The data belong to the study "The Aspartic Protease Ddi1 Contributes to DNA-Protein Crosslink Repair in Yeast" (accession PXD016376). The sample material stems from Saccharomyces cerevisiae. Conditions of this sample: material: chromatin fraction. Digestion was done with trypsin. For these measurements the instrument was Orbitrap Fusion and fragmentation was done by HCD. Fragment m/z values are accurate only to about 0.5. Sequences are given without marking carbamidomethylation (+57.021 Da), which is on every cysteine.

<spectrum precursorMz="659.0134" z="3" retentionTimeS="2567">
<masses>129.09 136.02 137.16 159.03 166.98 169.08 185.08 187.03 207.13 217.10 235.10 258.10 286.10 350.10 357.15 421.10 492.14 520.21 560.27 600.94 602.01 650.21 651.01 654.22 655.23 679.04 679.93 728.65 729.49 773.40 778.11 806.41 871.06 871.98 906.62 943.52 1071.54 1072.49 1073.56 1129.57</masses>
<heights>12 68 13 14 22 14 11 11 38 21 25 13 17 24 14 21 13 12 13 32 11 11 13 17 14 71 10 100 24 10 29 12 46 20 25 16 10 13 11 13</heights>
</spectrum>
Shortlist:
1. YADAVVGVAGEGLNVEQRK	very strong
Modifications: none
Molecular formula: C85H139N25O29
Precursor mass error: +0.7 ppm
Intensity explained: 70%
Cleavages seen: 12 of 18
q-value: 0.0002
Protein: Pleiotropic ABC efflux transporter of multiple drugs (PDR5, P33302)
Residues: 998-1016
Organism: Saccharomyces cerevisiae
Order not shown by the fragments: G7-V8, G12-L13, N14-V15, E16-K19
Annotated peaks:
  560.27 y4
  773.40 y6
  943.52 y8
  1072.49 y9
  1129.57 y10
  600.94 y11++
  679.04 y13++
  728.65 y14++
  778.11 y15++
  871.06 y17++
  906.62 y18++
  235.10 b2
  350.10 b3
  421.10 b4
  520.21 b5
  129.09 y1-H2O
  286.10 y2-NH3
  217.10 b2-H2O
  207.13 a2
  136.02 imm. Y
  1073.56 y9 isotope